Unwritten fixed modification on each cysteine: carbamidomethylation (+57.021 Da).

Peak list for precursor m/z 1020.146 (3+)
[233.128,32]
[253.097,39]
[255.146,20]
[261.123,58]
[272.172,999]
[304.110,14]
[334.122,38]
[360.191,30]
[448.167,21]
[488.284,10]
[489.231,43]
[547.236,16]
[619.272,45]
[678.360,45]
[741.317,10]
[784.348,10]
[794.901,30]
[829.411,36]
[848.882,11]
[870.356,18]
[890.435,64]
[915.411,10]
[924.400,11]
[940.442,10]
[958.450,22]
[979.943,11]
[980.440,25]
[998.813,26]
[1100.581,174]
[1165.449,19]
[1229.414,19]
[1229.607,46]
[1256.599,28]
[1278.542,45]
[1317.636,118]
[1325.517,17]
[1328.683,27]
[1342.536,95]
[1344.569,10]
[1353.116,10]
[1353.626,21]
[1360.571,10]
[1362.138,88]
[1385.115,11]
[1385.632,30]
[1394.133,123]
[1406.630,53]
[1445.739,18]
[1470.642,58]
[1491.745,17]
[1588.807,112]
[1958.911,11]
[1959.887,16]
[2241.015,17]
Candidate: WM[+15.9949]NVGHEDDELKPYVEPLPDYKDPR
Chance of being right: 95%
Molecular formula: C137H200N34O44S
Monoisotopic mass: 3057.4178 Da
Bonds covered: 14 of 24
Protein match: Serine/threonine-protein kinase MARK2 (MARK2, Q7KZI7)
Order not shown by the fragments: W1-M2, G5-H6, D8-L11, P17-L18, P19-D20, Y21-D23, P24-R25
Annotation: y2 +PR = 272.172, y5 +YKD = 678.360, y7 +PD = 890.435, y9 +PL = 1100.581, y10 +E = 1229.607, y11 +V = 1328.683, y12 +Y = 1491.745, y13 +P = 1588.807, y13^2 = 794.901, y21^2 = 1256.599, b2 +WM[+15.9949] = 334.122, b3 +N = 448.167, b4 +V = 547.236, b6 +GH = 741.317, b7 +E = 870.356, b11 = 1342.536, b12 +K = 1470.642, b13^2 +P = 784.348, b15^2 +YV = 915.411, b16^2 +E = 979.943, b23^2 = 1394.133, y2-NH3 = 255.146, b10-CH4SO = 1165.449, b11-CH4SO = 1278.542, b11-NH3 = 1325.517, b12-CH4SO = 1406.630, b23-H2O^2 = 1385.115, b23-NH3^2 = 1385.632, precursor-CH4SO^3 = 998.813, internal PY-CO = 233.128, internal PY = 261.123, internal PYV = 360.191, internal KPYV = 488.284, internal PYVE = 489.231, internal PDYKD = 619.272, b16^2 iso1 = 980.440

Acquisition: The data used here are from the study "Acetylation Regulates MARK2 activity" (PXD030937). The analysed material came from Homo sapiens. Sample details: strain: 293A; material: immunopurified MARK2 gel band from transfected cells; genotype: MARK2-K82R (kinase inactive) overexpression. Protease: trypsin. The fragmentation method was HCD, and the measurements were made on Q Exactive HF.